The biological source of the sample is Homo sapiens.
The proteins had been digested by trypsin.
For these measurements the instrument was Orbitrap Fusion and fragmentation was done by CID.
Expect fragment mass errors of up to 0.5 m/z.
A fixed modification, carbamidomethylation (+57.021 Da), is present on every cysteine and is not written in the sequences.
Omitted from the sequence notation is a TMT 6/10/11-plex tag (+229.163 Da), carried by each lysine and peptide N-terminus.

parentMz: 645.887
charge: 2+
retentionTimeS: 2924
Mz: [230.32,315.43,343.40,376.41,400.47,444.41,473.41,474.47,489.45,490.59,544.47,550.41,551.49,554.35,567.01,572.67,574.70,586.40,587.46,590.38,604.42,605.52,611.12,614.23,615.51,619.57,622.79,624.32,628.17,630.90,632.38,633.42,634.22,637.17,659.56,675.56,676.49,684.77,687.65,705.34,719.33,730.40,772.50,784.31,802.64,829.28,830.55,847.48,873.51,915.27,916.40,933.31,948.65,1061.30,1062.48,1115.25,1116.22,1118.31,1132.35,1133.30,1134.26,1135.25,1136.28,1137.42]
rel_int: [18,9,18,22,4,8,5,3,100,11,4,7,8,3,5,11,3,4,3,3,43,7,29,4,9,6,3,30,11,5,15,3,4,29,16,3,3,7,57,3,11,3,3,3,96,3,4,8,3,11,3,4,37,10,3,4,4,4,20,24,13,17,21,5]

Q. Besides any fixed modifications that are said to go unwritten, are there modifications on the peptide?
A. No, none to report.

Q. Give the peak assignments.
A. 315.43 [a1], 343.40 [b1], 376.41 [y1], 444.41 [b2], 489.45 [y2], 490.59 [y2 isotope], 544.47 [a3], 554.35 [b3-H2O], 572.67 [b3], 586.40 [y3-H2O], 604.42 [y3], 605.52 [y3 isotope], 637.17 [p-H2O 2+], 659.56 [a4], 687.65 [b4], 719.33 [y4], 802.64 [b5], 830.55 [y5-NH3], 847.48 [y5], 948.65 [y6]

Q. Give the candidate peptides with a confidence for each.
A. LTQDDIK
Confidence in the match: 99%
Also possible: none found

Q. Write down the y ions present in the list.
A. y1, y2, y3, y4, y5 and y6.

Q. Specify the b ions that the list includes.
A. b1, b2, b3, b4 and b5.

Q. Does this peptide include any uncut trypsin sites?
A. It has none.